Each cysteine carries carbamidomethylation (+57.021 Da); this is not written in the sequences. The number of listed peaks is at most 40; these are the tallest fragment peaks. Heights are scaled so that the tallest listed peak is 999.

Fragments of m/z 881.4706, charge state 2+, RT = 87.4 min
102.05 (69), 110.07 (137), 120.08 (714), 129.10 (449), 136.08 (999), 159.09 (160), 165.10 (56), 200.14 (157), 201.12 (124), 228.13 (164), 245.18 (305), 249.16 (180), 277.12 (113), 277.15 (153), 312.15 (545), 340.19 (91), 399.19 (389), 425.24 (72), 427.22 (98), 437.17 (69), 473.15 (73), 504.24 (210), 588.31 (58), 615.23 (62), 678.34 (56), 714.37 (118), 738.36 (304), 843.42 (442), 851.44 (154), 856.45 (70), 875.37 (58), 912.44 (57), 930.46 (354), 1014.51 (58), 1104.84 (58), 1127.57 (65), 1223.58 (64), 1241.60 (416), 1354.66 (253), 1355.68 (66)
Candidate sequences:
  QVFEPLESPVDLYIL | very strong, 99%
Molecular formula: C84H128N16O25
Calculated monoisotopic mass: 1760.9237 Da
Precursor mass error: +1.7 ppm
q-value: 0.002
Protein's organism: Mus musculus
Residues whose order the peaks leave open: Q1-V2, F3-E4, P5-L6, P9-D11, L12-Y13
Assigned peaks: 102.05 -> Imm-E; 120.08 -> Imm-F; 136.08 -> Imm-Y; 200.14 -> a2; 228.13 -> b2; 245.18 -> y2; 249.16 -> int LY-CO; 277.12 -> int FE; 277.15 -> int LY; 312.15 -> int PVD; 340.19 -> int EPL; 399.19 -> int SPVD; 425.24 -> int PVDL; 427.22 -> int PLES; 504.24 -> b4; 714.37 -> b6; 843.42 -> b7; 912.44 -> b8-H2O; 930.46 -> b8; 1223.58 -> b11-H2O; 1241.60 -> b11

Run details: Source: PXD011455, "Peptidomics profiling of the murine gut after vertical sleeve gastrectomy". Species sampled: Mus musculus. Experimental condition: extract: 80% acetonitrile supernatant, HLB solid phase extraction, reduced and alkylated peptides. Prep note: protease digestion skipped. Spectra were acquired on Q Exactive.